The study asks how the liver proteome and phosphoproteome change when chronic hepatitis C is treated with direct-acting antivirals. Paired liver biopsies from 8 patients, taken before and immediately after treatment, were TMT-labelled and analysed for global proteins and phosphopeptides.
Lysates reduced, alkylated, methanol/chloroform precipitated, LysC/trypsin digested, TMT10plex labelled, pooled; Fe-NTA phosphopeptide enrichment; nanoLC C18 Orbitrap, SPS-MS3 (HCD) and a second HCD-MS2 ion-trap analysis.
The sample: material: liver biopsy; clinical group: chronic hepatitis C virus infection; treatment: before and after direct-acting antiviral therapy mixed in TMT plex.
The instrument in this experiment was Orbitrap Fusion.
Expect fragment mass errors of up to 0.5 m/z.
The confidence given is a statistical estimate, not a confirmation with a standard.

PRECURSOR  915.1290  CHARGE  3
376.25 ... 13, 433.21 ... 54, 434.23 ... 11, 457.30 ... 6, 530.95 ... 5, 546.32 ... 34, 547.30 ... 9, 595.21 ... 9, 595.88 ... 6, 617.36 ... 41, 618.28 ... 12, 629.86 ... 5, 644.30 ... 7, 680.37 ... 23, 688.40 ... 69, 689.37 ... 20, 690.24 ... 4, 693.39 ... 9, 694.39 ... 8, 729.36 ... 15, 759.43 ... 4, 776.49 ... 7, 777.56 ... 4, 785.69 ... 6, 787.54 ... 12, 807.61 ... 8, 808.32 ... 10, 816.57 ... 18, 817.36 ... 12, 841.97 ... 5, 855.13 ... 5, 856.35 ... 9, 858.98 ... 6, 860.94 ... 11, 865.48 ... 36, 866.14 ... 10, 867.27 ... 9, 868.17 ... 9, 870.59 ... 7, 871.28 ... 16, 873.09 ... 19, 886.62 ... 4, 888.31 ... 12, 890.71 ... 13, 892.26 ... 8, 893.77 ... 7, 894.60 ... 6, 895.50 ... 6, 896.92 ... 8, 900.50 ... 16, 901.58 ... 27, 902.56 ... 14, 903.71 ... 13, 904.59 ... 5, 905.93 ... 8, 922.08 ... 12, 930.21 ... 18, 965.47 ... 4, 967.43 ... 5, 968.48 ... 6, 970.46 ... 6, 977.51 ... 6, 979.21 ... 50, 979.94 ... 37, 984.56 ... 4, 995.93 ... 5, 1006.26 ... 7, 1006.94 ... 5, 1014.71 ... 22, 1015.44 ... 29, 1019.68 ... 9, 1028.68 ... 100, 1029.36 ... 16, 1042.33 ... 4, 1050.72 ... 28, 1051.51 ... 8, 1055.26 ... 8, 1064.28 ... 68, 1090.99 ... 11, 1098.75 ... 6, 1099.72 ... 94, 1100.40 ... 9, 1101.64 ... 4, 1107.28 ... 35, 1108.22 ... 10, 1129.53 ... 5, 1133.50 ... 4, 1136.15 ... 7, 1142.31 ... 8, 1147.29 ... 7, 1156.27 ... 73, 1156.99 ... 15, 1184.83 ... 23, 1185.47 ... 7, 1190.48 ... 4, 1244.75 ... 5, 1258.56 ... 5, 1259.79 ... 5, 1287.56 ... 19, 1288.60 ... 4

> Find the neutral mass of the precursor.
2742.365 Da [(m/z − 1.00728) × 3].

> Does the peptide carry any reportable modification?
Yes, report a TMT 6/10/11-plex tag on the N-terminus, phosphorylation on S9 and a TMT 6/10/11-plex tag on K20.

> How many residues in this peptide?
20 residues long.

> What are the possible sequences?
(+229.16)-TIGFQHFES(+79.97)EEDINVAALGK(+229.16)
Chance of being right: 99%

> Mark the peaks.
376.25 is y1; 433.21 is y2; 434.23 is y2 13C; 457.30 is b6^2; 546.32 is y3; 547.30 is y3 13C; 595.21 is b8^2; 617.36 is y4; 618.28 is y4 13C; 688.40 is y5; 689.37 is y5 13C; 776.49 is b5; 777.56 is b5 13C; 787.54 is y6; 808.32 is b11^2; 816.57 is b12-H3PO4^2; 856.35 is b12-H2O^2; 865.48 is b12^2; 873.09 is b13-H3PO4^2; 895.50 is b6-H2O; 901.58 is y7; 902.56 is y7 13C; 922.08 is b13^2; 979.21 is b14^2; 979.94 is b15-H3PO4^2; 984.56 is y15^2; 1015.44 is b16-H3PO4^2; 1028.68 is b15^2; 1050.72 is b17-H3PO4^2; 1064.28 is b16^2; 1099.72 is b17^2; 1107.28 is b18-H3PO4^2; 1156.27 is b18^2; 1184.83 is b19^2

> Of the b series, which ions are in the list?
b5, b6, b8, b11, b12, b13, b14, b15, b16, b17, b18 and b19.